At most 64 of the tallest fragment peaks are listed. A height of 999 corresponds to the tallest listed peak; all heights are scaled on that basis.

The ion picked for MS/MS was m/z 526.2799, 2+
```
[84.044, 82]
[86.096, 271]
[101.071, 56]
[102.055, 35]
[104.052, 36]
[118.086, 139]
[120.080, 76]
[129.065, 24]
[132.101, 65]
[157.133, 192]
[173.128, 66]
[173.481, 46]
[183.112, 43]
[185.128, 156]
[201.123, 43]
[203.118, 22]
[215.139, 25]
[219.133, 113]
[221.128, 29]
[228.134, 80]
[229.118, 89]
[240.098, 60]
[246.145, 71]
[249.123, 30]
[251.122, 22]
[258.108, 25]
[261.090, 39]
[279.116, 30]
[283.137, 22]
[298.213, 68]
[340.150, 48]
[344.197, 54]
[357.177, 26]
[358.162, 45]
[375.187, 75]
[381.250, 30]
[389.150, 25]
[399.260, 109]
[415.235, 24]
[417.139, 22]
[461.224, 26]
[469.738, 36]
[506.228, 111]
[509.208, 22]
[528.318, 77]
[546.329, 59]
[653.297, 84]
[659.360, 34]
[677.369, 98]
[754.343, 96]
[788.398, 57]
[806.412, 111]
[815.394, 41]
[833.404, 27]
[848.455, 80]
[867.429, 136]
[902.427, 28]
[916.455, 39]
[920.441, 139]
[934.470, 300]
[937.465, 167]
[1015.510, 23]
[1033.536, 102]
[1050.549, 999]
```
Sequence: ALLTFMEQV (99%)
Modified residues: none | Share of listed intensity explained: 58% | Bond coverage: 7 of 8 | From protein: Adipocyte enhancer-binding protein 1 (AEBP1, Q8IUX7) | Position in protein: 896-904 | Precursor neutral mass: 1050.545 Da
Fragment annotation: {"E-H2O immonium": 84.044, "L/I immonium": 86.096, "Q immonium": 101.071, "E immonium": 102.055, "M immonium": 104.052, "y1": 118.086, "F immonium": 120.080, "a2": 157.133, "b2": 185.128, "int LT": 215.139, "int TF-CO": 221.128, "y2-H2O": 228.134, "y2-NH3": 229.118, "int EQ-H2O": 240.098, "y2": 246.145, "int TF": 249.123, "int FM-CO": 251.122, "int EQ": 258.108, "int ME": 261.090, "int FM": 279.116, "b3": 298.213, "y3-H2O": 357.177, "y3-NH3": 358.162, "y3": 375.187, "b4-H2O": 381.250, "int MEQ": 389.150, "b4": 399.260, "y4": 506.228, "int TFME": 509.208, "b5-H2O": 528.318, "b5": 546.329, "y5": 653.297, "b6-H2O": 659.360, "b6": 677.369, "y6": 754.343, "b7-H2O": 788.398, "b7": 806.412, "y7": 867.429, "b8-H2O": 916.455, "b8": 934.470}

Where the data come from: Material from Homo sapiens was analysed. Conditions of this sample: run type: fraction series; strain: SK-N-MC expressing HLA-A*02:01; material: cells; health: Ewing sarcoma; treatment: untreated; extract: HLA class I peptides (bb7.2 immunoprecipitation); fraction: 9. Enzyme field: none; sample not digested. Instrument: Orbitrap Fusion.